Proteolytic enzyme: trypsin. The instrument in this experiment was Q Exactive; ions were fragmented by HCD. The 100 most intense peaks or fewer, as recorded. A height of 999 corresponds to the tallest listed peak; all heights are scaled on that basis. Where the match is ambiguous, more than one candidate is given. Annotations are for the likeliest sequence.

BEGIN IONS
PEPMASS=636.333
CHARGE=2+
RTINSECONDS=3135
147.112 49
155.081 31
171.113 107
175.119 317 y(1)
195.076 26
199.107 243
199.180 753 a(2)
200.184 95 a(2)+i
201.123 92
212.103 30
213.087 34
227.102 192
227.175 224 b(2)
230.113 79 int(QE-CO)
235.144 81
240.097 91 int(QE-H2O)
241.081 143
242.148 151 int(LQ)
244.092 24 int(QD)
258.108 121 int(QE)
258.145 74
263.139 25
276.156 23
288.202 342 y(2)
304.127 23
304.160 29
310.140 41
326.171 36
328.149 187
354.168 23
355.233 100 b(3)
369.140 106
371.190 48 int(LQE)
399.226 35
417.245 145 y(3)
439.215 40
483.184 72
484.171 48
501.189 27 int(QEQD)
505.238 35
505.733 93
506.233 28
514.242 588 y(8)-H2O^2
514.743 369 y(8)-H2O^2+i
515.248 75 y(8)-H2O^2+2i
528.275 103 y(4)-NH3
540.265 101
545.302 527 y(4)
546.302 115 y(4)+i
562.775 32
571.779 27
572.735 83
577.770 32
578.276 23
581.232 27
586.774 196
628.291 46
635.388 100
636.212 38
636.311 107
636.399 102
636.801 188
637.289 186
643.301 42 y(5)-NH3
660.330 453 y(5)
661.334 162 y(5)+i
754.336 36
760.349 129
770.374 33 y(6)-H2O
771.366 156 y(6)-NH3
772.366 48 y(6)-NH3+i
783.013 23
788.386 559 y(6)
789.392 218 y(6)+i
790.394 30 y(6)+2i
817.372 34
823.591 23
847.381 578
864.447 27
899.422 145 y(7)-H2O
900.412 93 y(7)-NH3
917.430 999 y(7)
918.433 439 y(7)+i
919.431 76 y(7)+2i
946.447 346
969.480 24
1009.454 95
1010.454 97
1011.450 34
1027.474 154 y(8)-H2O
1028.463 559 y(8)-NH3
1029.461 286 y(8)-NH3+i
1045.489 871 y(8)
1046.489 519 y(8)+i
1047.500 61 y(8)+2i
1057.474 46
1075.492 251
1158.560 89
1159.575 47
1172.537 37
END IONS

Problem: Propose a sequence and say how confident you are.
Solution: LLQEQDQELR [99%]
Likely interfering peptide: TPEVSGYTYEK (2+), giving y(1) 147.112, b(2) 199.107, y(2) 276.156, b(3) 328.149, y(3) 439.215, y(4) 540.265, y(6) 760.349, y(7) 847.381, y(8) 946.447, y(9) 1075.492, y(10) 1172.537